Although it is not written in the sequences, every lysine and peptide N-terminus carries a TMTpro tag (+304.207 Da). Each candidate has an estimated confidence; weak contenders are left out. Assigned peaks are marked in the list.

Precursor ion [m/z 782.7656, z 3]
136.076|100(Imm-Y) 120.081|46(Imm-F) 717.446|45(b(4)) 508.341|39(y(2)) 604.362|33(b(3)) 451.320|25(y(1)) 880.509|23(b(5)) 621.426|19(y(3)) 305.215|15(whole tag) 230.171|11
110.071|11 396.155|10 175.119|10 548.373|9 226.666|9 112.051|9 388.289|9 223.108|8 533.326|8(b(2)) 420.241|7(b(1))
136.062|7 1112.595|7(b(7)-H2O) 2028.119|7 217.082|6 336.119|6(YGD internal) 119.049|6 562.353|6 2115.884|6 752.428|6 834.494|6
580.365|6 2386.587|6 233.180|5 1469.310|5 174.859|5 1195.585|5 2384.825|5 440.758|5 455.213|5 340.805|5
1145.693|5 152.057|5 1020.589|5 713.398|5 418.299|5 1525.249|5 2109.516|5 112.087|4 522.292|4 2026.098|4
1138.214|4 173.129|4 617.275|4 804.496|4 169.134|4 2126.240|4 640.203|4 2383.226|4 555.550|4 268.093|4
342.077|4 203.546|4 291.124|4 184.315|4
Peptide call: DLAIYYSYGDFLLGK
Certainty: 99%
Modified residues: only the fixed ones | Formula: C100[13C]14H170N18[15N]4O30 | Monoisotopic mass: 2345.2804 Da | Precursor mass error: -2.3 ppm | Share of listed intensity explained: 57% | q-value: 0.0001 | From protein: 28S rRNA (cytosine(4447)-C(5))-methyltransferase (NOP2, P46087) | Taxon: Homo sapiens | Precursor neutral mass: 2345.275 Da | Order not fixed by the main ion series: Y6-L12

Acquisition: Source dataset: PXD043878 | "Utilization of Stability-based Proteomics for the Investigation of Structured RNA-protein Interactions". Derived from Homo sapiens. Conditions of this sample: strain: LNCaP; material: nuclear lysate. Protein cleavage by trypsin. Tandem mass spectra were obtained on Orbitrap Exploris 480 by means of HCD fragmentation.